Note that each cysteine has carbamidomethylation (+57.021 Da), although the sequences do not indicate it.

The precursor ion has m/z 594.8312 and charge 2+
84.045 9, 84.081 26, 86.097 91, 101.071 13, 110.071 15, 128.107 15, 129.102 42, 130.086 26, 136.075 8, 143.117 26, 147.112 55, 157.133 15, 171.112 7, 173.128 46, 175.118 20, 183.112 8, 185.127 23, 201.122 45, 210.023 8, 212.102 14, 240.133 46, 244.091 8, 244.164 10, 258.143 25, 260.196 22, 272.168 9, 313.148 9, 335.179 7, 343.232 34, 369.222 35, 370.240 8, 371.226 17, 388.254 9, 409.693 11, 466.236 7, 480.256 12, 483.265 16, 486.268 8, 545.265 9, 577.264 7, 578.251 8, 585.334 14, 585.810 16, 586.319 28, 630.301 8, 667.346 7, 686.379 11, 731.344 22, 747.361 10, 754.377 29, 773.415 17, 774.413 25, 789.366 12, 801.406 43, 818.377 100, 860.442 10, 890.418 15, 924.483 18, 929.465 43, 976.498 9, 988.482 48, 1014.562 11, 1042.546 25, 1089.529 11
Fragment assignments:
| m/z | ion |
|---|---|
| 147.11 | y1 |
| 260.20 | y2 |
| 388.25 | y3 |
| 486.27 | b4 |
| 585.33 | b5 |
| 686.38 | b6 |
| 801.41 | b7 |
| 929.47 | b8 |
| 1042.55 | b9 |
| 129.10 | y1-H2O |
| 130.09 | y1-NH3 |
| 371.23 | y3-NH3 |
| 335.18 | b6-NH3^2+ |
| 773.42 | a7 |
| 586.32 | p-NH3^2+ |
| 84.05 | immonium E-H2O |
| 84.08 | immonium K-NH3 |
| 86.10 | immonium L/I |
| 101.07 | immonium Q |
Candidates, best first:
* RVTEVTDQLK, probability 99%
PTMs: none
Chemical formula: C50H89N15O18
Monoisotopic mass: 1187.6510 Da
Backbone bonds with an ion: 6 of 9
Precursor neutral mass: 1187.648 Da
Residues whose order the peaks leave open: R1-E4

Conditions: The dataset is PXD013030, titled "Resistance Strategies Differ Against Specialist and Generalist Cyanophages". The digest was prepared with trypsin. MS2 spectra: HCD, acquired on Q Exactive.